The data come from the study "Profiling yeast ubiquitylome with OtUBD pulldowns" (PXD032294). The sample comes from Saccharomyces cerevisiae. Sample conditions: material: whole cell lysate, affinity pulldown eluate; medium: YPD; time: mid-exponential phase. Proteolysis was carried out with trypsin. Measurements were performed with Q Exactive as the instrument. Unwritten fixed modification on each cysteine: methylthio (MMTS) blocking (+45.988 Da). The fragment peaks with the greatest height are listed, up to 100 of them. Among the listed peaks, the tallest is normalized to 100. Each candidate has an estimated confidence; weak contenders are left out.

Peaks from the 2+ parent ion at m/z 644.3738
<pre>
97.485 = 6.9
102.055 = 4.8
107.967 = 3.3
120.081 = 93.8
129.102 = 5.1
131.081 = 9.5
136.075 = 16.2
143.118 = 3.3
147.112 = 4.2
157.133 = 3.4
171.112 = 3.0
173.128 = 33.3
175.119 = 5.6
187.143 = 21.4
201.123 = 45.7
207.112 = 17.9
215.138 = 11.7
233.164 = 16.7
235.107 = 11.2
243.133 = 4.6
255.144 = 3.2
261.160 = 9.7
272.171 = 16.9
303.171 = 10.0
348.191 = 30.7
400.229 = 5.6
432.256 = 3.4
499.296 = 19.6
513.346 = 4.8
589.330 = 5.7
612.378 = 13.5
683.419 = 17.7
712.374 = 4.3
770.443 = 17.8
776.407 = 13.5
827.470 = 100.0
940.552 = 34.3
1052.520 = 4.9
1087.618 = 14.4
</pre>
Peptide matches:
- SLFLGSALVQPR 99%
Modifications: none
Elemental formula: C59H98N16O16
Theoretical neutral mass: 1286.7347 Da
Cleavages seen: 10 of 11
Protein match: Manganese transporter SMF1 (SMF1, P38925)
Location: 279-290
Neutral mass: 1286.733 Da
Order not shown by the fragments: S1-L2
Fragment annotation: 175.12 = y1, 272.17 = y2, 400.23 = y3, 499.30 = y4, 612.38 = y5, 683.42 = y6, 770.44 = y7, 827.47 = y8, 940.55 = y9, 1087.62 = y10, 201.12 = b2, 348.19 = b3, 255.14 = y2-NH3, 173.13 = a2, 143.12 = LG-CO internal, 171.11 = LG internal, 233.16 = LF-CO internal, 261.16 = LF internal, 120.08 = F immonium